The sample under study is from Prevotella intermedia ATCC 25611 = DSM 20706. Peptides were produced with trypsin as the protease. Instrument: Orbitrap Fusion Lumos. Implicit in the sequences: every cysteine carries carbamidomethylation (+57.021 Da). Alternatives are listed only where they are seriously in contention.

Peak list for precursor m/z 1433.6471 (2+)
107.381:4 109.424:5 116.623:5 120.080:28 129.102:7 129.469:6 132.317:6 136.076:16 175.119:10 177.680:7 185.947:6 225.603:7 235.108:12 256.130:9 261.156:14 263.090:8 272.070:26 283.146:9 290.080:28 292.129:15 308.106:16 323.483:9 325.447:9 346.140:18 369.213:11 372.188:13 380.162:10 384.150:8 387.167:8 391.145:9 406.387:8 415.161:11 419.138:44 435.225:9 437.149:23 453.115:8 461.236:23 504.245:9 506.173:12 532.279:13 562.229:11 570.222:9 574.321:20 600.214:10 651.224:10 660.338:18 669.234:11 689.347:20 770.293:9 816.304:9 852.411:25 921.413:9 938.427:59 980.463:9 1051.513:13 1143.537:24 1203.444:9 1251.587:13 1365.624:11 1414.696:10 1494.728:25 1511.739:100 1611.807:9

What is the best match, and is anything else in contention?
ECFYSFSSFTVPGTIYQYDIAENK
Certainty: 99%

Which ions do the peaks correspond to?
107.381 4 unassigned
109.424 5 unassigned
116.623 5 unassigned
120.080 28 imm(F)
129.102 7 y1-H2O
129.469 6 unassigned
132.317 6 unassigned
136.076 16 imm(Y)
175.119 10 unassigned
177.680 7 unassigned
185.947 6 unassigned
225.603 7 unassigned
235.108 12 int SF
256.130 9 int PGT
261.156 14 y2
263.090 8 unassigned
272.070 26 b2-H2O
283.146 9 unassigned
290.080 28 b2
292.129 15 int YQ
308.106 16 int CF
323.483 9 unassigned
325.447 9 unassigned
346.140 18 unassigned
369.213 11 int PGTI
372.188 13 y3-H2O
380.162 10 unassigned
384.150 8 unassigned
387.167 8 unassigned
391.145 9 unassigned
406.387 8 unassigned
415.161 11 unassigned
419.138 44 b3-H2O
435.225 9 int SFTV
437.149 23 b3
453.115 8 unassigned
461.236 23 y4
504.245 9 unassigned
506.173 12 unassigned
532.279 13 int PGTIY
562.229 11 unassigned
570.222 9 int YQYD
574.321 20 y5
600.214 10 b4
651.224 10 unassigned
660.338 18 int PGTIYQ
669.234 11 b5-H2O
689.347 20 y6
770.293 9 unassigned
816.304 9 b6-H2O
852.411 25 y7
921.413 9 unassigned
938.427 59 unassigned
980.463 9 y8
1051.513 13 unassigned
1143.537 24 y9
1203.444 9 unassigned
1251.587 13 unassigned
1365.624 11 unassigned
1414.696 10 y12
1494.728 25 unassigned
1511.739 100 y13
1611.807 9 unassigned